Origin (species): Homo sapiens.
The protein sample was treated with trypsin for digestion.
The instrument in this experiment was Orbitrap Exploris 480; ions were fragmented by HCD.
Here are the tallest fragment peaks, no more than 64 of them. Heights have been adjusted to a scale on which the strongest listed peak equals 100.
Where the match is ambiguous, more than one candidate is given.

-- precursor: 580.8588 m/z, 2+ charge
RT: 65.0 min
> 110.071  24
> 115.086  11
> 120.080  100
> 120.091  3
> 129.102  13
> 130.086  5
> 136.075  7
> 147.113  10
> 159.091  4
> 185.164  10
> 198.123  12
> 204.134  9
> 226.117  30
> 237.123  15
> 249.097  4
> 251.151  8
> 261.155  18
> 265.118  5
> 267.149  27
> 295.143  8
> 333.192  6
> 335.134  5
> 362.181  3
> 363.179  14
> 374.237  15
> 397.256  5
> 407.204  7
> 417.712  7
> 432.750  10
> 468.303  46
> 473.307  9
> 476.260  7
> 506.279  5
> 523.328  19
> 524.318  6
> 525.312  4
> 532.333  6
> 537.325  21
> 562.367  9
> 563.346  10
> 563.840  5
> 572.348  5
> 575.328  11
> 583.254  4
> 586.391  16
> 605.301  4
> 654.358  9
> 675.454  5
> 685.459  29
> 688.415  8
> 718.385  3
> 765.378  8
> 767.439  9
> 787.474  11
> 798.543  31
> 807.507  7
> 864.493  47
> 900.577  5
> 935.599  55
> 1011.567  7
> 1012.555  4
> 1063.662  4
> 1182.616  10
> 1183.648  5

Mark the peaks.
* 110.071 = imm. H
* 129.102 = y1-H2O+
* 130.086 = y1-NH3+
* 147.113 = y1+
* 198.123 = a2+
* 204.134 = y2+
* 226.117 = b2+
* 251.151 = internal-HL
* 261.155 = y3+
* 363.179 = b3+
* 374.237 = y4+
* 468.303 = y9++
* 473.307 = y5+
* 476.260 = b4+
* 532.333 = y10++
* 572.348 = precursor-NH3++
* 575.328 = b5+
* 586.391 = y6+
* 685.459 = y7+
* 688.415 = b6+
* 787.474 = b7+
* 798.543 = y8+
* 935.599 = y9+
* 1063.662 = y10+

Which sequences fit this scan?
PQHLVLVLGGK
Confidence: firm

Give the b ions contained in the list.
b2, b3, b4, b5, b6 and b7.

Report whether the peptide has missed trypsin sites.
Count: 0.

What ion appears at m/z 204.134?
m/z 204.134 is assigned as y2+, that is, the last 2 residues (GK), charge 1+.